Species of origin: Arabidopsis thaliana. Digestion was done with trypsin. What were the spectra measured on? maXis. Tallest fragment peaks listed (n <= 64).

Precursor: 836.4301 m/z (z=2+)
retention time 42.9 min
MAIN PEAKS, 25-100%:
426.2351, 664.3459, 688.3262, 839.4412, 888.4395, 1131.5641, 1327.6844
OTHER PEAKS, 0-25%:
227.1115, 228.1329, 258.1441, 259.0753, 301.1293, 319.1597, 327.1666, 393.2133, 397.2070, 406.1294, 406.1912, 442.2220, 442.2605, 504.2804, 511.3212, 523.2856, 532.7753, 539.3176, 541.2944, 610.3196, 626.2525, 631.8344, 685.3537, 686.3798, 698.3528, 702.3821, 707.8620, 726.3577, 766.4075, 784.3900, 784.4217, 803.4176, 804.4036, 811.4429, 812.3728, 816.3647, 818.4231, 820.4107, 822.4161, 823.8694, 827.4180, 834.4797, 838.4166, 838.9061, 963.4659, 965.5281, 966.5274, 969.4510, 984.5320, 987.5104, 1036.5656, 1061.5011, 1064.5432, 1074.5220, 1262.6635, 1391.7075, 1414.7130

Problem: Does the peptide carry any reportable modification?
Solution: Yes, the peptide is modified: deamidation on N16.

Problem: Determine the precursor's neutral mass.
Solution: M = (m/z − 1.00728) × 2 = 1670.846 Da.

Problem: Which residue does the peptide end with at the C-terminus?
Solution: Lysine, symbol K.

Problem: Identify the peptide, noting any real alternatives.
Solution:
1. GVTSPVGSVSLPNASN(deam)GK 0.95

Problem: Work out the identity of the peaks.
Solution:
  319.16 y3
  406.19 y4
  688.33 y7
  888.44 y9
  987.51 y10
  1074.52 y11
  1131.56 y12
  1327.68 y14
  664.35 y14²⁺
  1414.71 y15
  707.86 y15²⁺
  258.14 b3
  442.22 b5
  541.29 b6
  685.35 b8
  784.42 b9
  984.53 b11
  784.39 y8-NH3
  327.17 b4-H2O
  523.29 b6-H2O
  766.41 b9-H2O
  966.53 b11-H2O
  827.42 prec-H2O²⁺

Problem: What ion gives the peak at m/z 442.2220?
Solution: For m/z 442.2220, the assignment is b5: the first 5 residues (GVTSP), charge 1+.

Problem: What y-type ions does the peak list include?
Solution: y3, y4, y7, y9, y10, y11, y12, y14 and y15.

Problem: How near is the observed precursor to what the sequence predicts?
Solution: The expected m/z is 836.4310, making the error -1.1 ppm.

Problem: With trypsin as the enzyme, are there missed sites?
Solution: It has none.